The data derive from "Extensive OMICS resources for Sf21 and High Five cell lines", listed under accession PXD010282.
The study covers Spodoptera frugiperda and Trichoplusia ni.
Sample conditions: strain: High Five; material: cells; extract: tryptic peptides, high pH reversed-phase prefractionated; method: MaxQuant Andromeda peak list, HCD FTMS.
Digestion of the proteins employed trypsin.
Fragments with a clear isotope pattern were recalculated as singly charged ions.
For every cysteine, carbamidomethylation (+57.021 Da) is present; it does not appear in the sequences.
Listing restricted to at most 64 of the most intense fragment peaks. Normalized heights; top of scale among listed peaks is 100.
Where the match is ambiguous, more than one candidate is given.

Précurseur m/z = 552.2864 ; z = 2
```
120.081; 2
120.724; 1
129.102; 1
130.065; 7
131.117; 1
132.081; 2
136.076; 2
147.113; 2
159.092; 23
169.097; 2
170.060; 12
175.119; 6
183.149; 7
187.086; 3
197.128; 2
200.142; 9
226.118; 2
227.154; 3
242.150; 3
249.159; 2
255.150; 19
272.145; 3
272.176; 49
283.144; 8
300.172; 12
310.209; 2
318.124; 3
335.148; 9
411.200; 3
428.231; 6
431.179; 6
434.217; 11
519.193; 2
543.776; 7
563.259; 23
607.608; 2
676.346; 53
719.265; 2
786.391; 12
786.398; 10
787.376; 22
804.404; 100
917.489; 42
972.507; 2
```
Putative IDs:
  WLQLEVCR [very high, 99%]
Mods: only the fixed ones | Calculated monoisotopic mass: 1102.5593 Da | Mass error: -1.0 ppm | Matched intensity: 77% | Residues the ladder does not order: none
Matched peaks:
159.09 → W immonium
175.12 → y1
242.15 → int(LQ)
272.18 → a2
300.17 → b2
318.12 → y2-NH3
335.15 → y2
411.20 → b3-NH3
428.23 → b3
434.22 → y3
543.78 → parent-NH3++
563.26 → y4
676.35 → y5
786.39 → y6-H2O
787.38 → y6-NH3
804.40 → y6
917.49 → y7